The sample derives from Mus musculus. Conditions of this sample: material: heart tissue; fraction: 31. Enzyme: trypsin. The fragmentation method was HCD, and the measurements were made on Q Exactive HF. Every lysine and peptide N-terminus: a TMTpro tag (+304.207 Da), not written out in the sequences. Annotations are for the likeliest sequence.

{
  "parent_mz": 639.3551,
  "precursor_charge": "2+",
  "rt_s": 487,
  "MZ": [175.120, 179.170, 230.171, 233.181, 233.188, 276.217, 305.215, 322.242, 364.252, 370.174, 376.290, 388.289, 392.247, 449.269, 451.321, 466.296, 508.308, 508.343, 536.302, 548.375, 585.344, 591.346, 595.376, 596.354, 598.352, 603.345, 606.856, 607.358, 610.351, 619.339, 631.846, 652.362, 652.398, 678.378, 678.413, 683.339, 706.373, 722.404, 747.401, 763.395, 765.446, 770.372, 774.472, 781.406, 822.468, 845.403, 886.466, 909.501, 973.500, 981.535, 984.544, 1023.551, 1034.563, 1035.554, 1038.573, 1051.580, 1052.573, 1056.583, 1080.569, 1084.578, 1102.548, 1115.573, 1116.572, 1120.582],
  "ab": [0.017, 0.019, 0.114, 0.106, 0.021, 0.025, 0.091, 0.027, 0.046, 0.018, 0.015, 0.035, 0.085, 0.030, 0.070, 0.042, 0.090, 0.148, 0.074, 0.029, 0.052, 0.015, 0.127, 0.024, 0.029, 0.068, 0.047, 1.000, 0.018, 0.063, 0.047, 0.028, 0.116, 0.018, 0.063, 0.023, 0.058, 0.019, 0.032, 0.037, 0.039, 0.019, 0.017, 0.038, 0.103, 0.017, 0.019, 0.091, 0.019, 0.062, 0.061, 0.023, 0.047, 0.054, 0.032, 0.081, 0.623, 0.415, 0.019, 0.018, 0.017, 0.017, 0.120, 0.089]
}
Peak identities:
451.321  y1+
508.343  y2+
595.376  y3+
886.466  y6+
392.247  b1+
449.269  b2+
536.302  b3+
683.339  b4+
770.372  b5+
678.413  y4-CH4SO+
765.446  y5-CH4SO+
822.468  y6-CH4SO+
619.339  b4-CH4SO+
706.373  b5-CH4SO+
763.395  b6-CH4SO+
364.252  a1+
508.308  a3+
607.358  p-CH4SO++
305.215  intact tag
First choice: SGSM[Oxidation]SGK
Estimated probability: 90%
Share of listed intensity explained: 43% | Species: Mus musculus | Precursor neutral mass: 1276.696 Da | Order taken from the database: none